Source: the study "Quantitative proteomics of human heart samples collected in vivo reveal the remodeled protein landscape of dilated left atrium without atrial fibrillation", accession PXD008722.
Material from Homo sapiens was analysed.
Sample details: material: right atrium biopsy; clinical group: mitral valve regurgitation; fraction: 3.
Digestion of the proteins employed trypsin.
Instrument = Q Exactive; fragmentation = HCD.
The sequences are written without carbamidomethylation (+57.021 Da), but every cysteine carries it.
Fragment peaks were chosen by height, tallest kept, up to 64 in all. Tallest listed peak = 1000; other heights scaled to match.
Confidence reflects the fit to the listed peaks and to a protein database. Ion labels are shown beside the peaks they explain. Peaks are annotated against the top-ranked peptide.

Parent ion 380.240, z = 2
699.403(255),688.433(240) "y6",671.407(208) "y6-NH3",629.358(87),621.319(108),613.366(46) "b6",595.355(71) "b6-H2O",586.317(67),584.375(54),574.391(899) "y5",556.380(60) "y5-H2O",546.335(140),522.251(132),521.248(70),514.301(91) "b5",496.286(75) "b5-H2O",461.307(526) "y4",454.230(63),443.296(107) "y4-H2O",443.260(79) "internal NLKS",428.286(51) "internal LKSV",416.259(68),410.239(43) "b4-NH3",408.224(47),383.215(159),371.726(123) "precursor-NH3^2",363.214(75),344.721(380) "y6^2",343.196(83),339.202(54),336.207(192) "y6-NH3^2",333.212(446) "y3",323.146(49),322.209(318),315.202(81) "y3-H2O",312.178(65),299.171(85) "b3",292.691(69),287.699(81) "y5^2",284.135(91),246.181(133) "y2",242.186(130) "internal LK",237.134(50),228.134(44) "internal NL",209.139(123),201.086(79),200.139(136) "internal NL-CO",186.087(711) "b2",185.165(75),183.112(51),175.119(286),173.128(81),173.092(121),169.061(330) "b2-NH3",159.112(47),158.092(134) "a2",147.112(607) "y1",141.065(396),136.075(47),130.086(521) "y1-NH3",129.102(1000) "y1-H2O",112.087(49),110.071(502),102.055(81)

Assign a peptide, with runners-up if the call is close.
ANLKSVK
Confidence: secure

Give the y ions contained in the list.
y1, y2, y3, y4, y5 and y6.

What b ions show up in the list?
b2, b3, b5 and b6.